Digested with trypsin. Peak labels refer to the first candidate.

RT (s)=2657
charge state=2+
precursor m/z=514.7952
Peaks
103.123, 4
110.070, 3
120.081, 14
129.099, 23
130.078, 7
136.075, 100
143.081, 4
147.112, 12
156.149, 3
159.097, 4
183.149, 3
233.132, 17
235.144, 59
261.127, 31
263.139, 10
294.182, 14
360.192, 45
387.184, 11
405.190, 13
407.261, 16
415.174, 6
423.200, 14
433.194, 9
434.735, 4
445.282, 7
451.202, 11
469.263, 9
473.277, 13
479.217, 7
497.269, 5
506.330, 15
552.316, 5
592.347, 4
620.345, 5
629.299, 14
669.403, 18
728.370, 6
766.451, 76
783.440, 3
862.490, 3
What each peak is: 147.11: y1 +K, 294.18: y2 +F, 407.26: y3 +I, 506.33: y4 +V, 669.40: y5 +Y, 766.45: y6 +P, 263.14: b2 +VY, 360.19: b3 +P, 235.14: a2, 473.28: internal PYVI, 620.35: internal PYVIF, 120.08: imm. F, 136.08: imm. Y
Potential peptides:
1. VYPYVIFK, probability 50%
2. VYPYVLFK, probability 50%
I/L variants: identical fragment masses.